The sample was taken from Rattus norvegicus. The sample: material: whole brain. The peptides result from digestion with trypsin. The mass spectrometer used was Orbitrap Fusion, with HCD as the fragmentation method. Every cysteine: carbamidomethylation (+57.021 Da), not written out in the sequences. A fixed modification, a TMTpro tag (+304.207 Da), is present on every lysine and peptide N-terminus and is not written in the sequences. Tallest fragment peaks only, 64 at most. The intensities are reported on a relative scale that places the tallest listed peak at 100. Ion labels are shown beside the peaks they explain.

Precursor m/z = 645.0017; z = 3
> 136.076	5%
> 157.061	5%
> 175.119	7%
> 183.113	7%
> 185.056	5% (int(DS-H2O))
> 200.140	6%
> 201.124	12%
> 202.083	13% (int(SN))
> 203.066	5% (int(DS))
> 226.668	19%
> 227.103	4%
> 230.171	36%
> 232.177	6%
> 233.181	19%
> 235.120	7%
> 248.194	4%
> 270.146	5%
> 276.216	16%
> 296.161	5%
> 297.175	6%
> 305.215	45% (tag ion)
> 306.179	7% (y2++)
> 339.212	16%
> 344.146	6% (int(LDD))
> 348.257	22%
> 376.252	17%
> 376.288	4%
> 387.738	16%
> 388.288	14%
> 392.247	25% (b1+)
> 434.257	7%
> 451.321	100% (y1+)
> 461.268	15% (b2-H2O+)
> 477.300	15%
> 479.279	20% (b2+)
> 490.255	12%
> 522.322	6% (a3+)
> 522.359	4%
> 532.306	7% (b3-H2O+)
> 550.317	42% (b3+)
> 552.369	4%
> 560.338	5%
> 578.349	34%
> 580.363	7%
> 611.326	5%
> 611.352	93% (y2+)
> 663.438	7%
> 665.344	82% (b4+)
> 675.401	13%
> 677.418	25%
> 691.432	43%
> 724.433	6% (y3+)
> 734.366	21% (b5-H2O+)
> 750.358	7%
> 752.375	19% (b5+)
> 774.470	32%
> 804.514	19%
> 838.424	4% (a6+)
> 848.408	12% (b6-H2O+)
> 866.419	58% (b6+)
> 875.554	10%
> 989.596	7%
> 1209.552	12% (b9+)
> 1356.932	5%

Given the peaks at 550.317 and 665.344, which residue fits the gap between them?
The residue mass of aspartate (D) is 115.027, which matches the gap of 115.027.

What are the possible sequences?
SSADSNLDDICK
How sure: 0.99